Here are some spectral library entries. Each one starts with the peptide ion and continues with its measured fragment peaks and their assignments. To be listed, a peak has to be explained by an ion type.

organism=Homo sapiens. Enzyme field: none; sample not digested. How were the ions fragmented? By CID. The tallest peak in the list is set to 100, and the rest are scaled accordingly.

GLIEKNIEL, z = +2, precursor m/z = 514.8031
143.118	1	a2
171.113	1	b2
243.134	30	y2-18
261.144	10	y2
284.197	9	b3
364.203	3	y6-18^2
371.230	4	int IEK
384.734	3	b7^2
413.239	12	b4
420.744	5	y7-18^2
429.750	46	y7^2
440.250	6	b8-18^2
440.741	7	b8-17^2
449.256	62	b8^2
485.273	4	int IEKN
488.272	3	y4
541.335	3	b5
616.366	15	y5
655.375	3	b6
727.399	5	y6-18
745.409	31	y6
751.439	1	b7-17
768.461	49	b7
858.493	18	y7
880.481	3	b8-17
897.504	100	b8
Estimated probability: 0.99

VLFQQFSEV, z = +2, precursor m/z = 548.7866
213.160	8	b2
229.118	38	y2-18
247.129	8	y2
334.161	26	y3
481.233	30	y4
488.288	28	b4
609.288	15	y5
616.347	31	b5
763.418	60	b6
979.486	100	b8
980.472	42	y8-17
Estimated probability: 0.99

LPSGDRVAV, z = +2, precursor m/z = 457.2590
183.149	6	a2
189.124	4	y2
211.144	12	b2
298.175	2	b3
391.711	13	y8-18^2
398.718	12	b8^2
400.716	100	y8^2
444.294	2	y4
616.340	10	y6
685.359	9	y7-18
703.374	43	y7
725.395	5	b7
782.421	4	y8-18
796.433	2	b8
800.423	8	y8
Estimated probability: 0.99

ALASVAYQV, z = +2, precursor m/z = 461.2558
157.133	7	a2
171.113	3	int VA
185.128	8	b2
228.134	11	y2-18
229.119	11	y2-17
246.145	24	y2
256.165	7	b3
292.129	4	int YQ
343.197	20	b4
363.166	8	int AYQ
409.208	83	y3
424.256	38	b5-18
442.266	77	b5
480.245	100	y4
495.293	24	b6-18
513.303	68	b6
579.314	25	y5
658.356	17	b7-18
666.348	15	y6
676.367	38	b7
719.373	3	y7-18
737.381	25	y7
786.414	29	b8-18
804.426	80	b8
Estimated probability: 0.99

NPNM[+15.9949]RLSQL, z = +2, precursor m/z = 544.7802
195.076	5	b2-17
212.103	6	b2
216.098	10	int SQ
242.150	15	y2-18
243.134	8	y2-17
260.160	10	y2
308.135	11	b3-18
309.120	6	b3-17
330.166	3	y3-17
347.192	12	y3
415.200	4	b7^2
439.232	21	y7^2
455.759	5	y8-64^2
460.276	5	y4
470.227	21	b8-18^2
470.720	29	b8-17^2
473.181	4	b4
478.753	5	y8-18^2
479.232	74	b8^2
487.758	100	y8^2
512.780	25	precursor-64^2
616.377	14	y5
628.324	4	int PNM[+15.9949]RL
629.282	9	b5
699.417	4	y6-64
725.340	11	b6-17
742.367	36	b6
763.413	49	y6
811.387	3	b7-18
812.372	8	b7-17
829.398	31	b7
860.429	9	y7-17
877.455	19	y7
940.431	4	b8-17
Estimated probability: 0.99

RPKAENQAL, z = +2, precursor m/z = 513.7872
203.139	5	y2
254.161	98	b2
314.147	5	int NQA
382.256	16	b3
404.208	27	b7-17^2
412.723	14	b7^2
439.235	36	b8-18^2
439.728	100	b8-17^2
445.240	5	y4
448.241	90	b8^2
453.294	17	b4
564.324	6	b5-18
582.335	23	b5
696.380	17	b6
756.385	5	y7-17
773.417	47	y7
824.439	19	b7
870.470	7	y8
Estimated probability: 0.99